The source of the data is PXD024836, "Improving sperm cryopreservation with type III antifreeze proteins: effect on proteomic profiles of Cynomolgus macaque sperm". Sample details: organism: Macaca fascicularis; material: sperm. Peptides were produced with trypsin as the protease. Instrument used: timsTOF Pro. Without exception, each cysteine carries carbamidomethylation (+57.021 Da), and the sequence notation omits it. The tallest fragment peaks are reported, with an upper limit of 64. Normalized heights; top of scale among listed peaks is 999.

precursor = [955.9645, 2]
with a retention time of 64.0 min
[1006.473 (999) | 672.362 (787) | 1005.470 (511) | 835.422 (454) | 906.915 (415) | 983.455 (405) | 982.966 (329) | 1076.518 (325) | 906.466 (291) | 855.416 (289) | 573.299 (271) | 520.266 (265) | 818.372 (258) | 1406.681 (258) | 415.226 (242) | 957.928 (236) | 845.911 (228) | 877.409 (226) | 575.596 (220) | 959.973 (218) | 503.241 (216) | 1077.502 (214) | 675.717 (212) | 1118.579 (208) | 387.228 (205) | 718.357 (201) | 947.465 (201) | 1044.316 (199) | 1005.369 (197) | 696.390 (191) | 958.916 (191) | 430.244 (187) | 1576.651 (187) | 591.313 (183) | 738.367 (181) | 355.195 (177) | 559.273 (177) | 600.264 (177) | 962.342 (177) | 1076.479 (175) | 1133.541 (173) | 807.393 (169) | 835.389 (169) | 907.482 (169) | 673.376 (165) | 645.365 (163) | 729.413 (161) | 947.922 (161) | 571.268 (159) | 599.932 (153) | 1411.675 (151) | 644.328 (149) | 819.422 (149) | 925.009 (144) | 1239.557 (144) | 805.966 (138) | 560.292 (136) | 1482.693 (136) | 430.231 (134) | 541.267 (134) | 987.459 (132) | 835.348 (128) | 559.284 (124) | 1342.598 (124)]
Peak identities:
672.362 → b7
1005.470 → y8
835.422 → b8
1076.518 → y9
906.466 → b9
573.299 → int(PAFSGL)
415.226 → b4
503.241 → y8^2
947.465 → parent-NH3^2
430.244 → y4
1239.557 → y10
541.267 → b6-H2O
987.459 → y8-H2O
559.284 → b6
Assignment: VPAFSGLYAPYWEPSAR (likely, 75%)
Observed mass: 1909.914 Da